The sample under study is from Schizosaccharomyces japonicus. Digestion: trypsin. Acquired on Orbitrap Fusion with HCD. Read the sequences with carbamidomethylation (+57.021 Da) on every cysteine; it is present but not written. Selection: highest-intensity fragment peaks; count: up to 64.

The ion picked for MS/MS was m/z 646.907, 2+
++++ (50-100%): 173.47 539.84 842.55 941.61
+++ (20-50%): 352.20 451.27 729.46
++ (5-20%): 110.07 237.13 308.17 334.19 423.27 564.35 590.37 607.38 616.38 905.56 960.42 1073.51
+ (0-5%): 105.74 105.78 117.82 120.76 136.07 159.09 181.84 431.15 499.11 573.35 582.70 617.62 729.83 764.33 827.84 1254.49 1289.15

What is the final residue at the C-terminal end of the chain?
Arginine, i.e. R.

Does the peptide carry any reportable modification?
Nope.

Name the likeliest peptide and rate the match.
LTHVILQVLTR [99%]

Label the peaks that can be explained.
110.07 immonium H
237.13 int HV
334.19 b(3)-H2O
352.20 b(3)
423.27 a(4)
451.27 b(4)
539.84 y(9)++
564.35 b(5)
590.37 y(10)++
616.38 y(5)
729.46 y(6)
842.55 y(7)
941.61 y(8)

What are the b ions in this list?
b3, b4 and b5.

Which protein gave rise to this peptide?
mRNA cleavage and polyadenylation specificity factor complex associated protein (ppn1, B6K4E4), residues 347 to 357.

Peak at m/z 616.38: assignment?
What appears at m/z 616.38 is y(5), namely the last 5 residues (QVLTR), charge 1+.